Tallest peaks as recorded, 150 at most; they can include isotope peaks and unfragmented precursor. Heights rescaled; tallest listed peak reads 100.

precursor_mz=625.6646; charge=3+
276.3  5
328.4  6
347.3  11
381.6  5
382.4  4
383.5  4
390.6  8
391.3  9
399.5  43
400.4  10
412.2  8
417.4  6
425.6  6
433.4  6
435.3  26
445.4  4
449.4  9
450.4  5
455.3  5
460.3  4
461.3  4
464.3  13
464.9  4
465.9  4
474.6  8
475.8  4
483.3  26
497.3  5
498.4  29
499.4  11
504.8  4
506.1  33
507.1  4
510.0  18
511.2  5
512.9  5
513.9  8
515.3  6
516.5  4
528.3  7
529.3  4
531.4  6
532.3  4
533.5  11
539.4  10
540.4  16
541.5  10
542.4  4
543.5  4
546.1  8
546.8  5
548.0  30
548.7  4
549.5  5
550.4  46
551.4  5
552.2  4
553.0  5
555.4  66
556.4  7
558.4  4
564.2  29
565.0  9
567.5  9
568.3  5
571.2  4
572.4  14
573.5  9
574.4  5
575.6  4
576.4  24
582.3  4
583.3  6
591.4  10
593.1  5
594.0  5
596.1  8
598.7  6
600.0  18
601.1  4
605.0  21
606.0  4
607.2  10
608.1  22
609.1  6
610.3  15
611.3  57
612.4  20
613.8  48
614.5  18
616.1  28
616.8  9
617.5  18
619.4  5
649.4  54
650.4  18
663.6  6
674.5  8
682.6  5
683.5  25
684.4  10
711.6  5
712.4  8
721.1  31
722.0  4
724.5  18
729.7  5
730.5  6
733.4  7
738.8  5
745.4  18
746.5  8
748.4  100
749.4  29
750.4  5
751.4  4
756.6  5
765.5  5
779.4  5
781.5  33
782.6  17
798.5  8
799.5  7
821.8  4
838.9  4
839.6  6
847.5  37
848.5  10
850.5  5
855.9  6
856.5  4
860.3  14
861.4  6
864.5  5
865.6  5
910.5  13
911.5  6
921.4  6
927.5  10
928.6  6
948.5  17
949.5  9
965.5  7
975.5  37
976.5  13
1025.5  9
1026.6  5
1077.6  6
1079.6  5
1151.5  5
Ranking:
1) RIEVGKDETVVVDGSGSK [99%]
Modifications: none
Mass error: -1.4 ppm
Bonds covered: 11 of 17
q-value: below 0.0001
Neutral mass: 1873.972 Da
Annotation: {"748.4": "y8", "555.4": "b5", "649.4": "y7", "613.8": "b11²⁺", "550.4": "y6", "847.5": "y9", "781.5": "b7-NH3", "506.1": "b9-H2O²⁺", "721.1": "b13²⁺", "498.4": "b4", "435.3": "y5", "683.5": "b6", "605.0": "b11-H2O²⁺", "650.4": "y7 isotope", "948.5": "y10", "782.6": "b7-NH3 isotope", "860.3": "y17²⁺", "464.3": "b8²⁺", "499.4": "b4 isotope", "539.4": "y11²⁺", "848.5": "y9 isotope", "927.5": "b8", "684.4": "b6 isotope", "949.5": "y10 isotope", "798.5": "b7", "556.4": "b5 isotope", "928.6": "b8 isotope", "1077.6": "y11", "551.4": "y6 isotope"}

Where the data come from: Species listed for the study: Bathymodiolus thermophilus and Bathymodiolus azoricus. Sample details: material: gill tissue. The protein sample was treated with trypsin for digestion. Fragments were measured at unit resolution, so match them within 0.5 m/z.